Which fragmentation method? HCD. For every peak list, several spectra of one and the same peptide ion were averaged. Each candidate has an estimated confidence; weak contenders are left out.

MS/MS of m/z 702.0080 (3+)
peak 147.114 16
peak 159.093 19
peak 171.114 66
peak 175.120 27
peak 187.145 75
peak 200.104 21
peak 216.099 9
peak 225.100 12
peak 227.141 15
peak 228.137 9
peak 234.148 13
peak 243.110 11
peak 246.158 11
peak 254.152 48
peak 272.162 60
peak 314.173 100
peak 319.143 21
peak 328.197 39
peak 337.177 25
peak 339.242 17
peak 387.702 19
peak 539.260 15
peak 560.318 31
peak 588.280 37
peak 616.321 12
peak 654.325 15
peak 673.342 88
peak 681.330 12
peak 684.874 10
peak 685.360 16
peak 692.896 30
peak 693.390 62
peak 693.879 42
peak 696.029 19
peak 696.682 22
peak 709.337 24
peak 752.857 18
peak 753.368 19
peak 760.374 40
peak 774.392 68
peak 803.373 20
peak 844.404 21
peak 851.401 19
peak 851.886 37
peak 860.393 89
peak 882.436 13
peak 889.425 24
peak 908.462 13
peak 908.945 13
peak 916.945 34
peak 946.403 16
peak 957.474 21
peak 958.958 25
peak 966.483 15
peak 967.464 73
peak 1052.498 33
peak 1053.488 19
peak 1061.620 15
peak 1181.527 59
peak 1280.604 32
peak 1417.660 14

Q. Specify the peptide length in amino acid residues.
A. The peptide is 18 residues long.

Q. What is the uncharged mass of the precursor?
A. 2103.002 Da, calculated as (m/z − 1.00728) × 3.

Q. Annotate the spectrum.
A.
319.143: y2 +HY
673.342: y5 +PTR
337.177: y5++
774.392: y6 +T
387.702: y6++
889.425: y7 +D
1052.498: y8 +Y
1181.527: y9 +E
1280.604: y10 +V
1417.660: y11 +H
709.337: y11++
752.857: y12++ +S
803.373: y13++ +T
860.393: y14++ +N
916.945: y15++ +I
967.464: y16++ +T
171.114: b2 +GI
272.162: b3 +T
851.401: y14-H2O++
851.886: y14-NH3++
958.958: y16-NH3++
254.152: b3-H2O
216.099: int(NT)
225.100: int(SH)
228.137: int(IN)
753.368: y12++ iso1
1053.488: y8 iso1

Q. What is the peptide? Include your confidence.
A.
1. GITINTSHVEYDTPTRHY (0.99)

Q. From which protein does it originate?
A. Elongation factor Tu 2 (tufB, P0CE48), residues 60 to 77; it is shared, with other genes numbering 1.

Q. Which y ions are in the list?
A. y2, y5, y6, y7, y8, y9, y10, y11, y12, y13, y14, y15 and y16.

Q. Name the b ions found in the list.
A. b2 and b3.

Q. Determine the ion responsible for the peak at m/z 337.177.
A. It is y5++ at m/z 337.177: the last 5 residues (PTRHY), charge 2+.